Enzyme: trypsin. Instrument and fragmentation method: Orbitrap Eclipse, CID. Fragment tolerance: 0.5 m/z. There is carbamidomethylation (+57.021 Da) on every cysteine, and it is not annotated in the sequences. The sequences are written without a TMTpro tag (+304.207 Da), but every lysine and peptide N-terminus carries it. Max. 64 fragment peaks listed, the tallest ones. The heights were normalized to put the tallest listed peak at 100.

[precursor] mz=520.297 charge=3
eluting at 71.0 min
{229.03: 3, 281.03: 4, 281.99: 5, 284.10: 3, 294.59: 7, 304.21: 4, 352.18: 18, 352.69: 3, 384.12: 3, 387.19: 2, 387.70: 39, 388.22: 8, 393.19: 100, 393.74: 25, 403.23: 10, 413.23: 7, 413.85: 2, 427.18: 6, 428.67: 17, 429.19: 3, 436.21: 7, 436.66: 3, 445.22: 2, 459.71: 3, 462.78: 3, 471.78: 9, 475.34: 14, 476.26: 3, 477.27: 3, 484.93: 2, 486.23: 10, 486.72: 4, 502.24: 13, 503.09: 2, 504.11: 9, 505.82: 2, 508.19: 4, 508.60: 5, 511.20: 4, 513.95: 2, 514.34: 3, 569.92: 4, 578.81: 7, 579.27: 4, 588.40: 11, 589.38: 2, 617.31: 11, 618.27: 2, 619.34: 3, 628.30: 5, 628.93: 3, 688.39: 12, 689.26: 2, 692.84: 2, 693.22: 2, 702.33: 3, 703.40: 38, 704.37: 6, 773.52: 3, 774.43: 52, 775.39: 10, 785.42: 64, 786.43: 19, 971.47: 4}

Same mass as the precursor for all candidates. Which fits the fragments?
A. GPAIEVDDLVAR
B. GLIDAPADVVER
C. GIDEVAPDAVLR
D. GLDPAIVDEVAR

B fits best. Matched b and y ions: 3 for A, 14 for B, 3 for C and 5 for D.

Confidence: very strong
Labelled peaks: y2 304.21; b4^2+ 352.18; b5^2+ 387.70; y7^2+ 393.19; y3 403.23; y8^2+ 428.67; b6^2+ 436.21; b7^2+ 471.78; b2 475.34; b2 M+1 476.26; y9^2+ 486.23; y4 502.24; y4 M+1 503.09; b9^2+ 578.81; b3 588.40; b3 M+1 589.38; y5 617.31; y5 M+1 618.27; y6 688.39; y6 M+1 689.26; b11^2+ 692.84; b4 703.40; b4 M+1 704.37; b5 774.43; b5 M+1 775.39; y7 785.42; y7 M+1 786.43; y9 971.47